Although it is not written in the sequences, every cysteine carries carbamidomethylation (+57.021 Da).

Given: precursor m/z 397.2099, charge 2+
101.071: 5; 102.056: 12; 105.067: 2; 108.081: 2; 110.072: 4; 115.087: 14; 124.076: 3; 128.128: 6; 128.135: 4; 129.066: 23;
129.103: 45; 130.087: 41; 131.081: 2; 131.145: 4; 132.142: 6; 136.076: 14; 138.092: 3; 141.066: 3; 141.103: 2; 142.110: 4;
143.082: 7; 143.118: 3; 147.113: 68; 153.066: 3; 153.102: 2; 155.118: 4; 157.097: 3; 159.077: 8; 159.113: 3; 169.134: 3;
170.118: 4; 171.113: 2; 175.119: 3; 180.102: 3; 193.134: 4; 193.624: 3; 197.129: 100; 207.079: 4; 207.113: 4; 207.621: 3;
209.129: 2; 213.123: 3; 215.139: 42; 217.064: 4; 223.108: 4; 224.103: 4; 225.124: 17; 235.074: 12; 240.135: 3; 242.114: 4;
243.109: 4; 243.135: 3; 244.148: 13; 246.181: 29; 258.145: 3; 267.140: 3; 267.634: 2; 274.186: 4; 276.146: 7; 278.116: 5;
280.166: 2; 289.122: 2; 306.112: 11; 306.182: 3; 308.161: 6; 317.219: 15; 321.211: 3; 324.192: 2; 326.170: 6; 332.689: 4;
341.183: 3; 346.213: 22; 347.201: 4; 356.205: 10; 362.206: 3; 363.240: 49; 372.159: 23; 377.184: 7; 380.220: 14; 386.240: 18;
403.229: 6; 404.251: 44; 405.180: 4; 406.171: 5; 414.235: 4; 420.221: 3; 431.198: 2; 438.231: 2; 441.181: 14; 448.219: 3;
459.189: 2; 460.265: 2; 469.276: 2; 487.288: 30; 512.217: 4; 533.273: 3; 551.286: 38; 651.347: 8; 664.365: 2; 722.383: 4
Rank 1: EIM[+15.9949]SAVK
How sure: 99%
Not ruled out: none in contention
Modifications: oxidation on M3
Formula: C33H60N8O12S
Calculated mass: 792.4051 Da
Order not fixed by the main ion series: none
Ions assigned: y1 147.113, y2 246.181, y3 317.219, y4 404.251, y5 551.286, y5^2 276.146, y6 664.365, y6^2 332.689, b2 243.135, y1-18 129.103, y1-17 130.087, y4-18 386.240, y4-18^2 193.624, y5-64 487.288, y5-18 533.273, y5-64^2 244.148, y5-18^2 267.140, y5-17^2 267.634, b2-18 225.124, b3-64 326.170, b3-18 372.159, b4-18 459.189, a1 102.056, a2 215.139, internal SAV-18 240.135, internal SAV 258.145, internal M[+15.9949]SA 306.112, internal M[+15.9949]SAV 405.180

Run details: The peptides result from digestion with trypsin. Fragmentation: HCD; instrument: Q Exactive HF.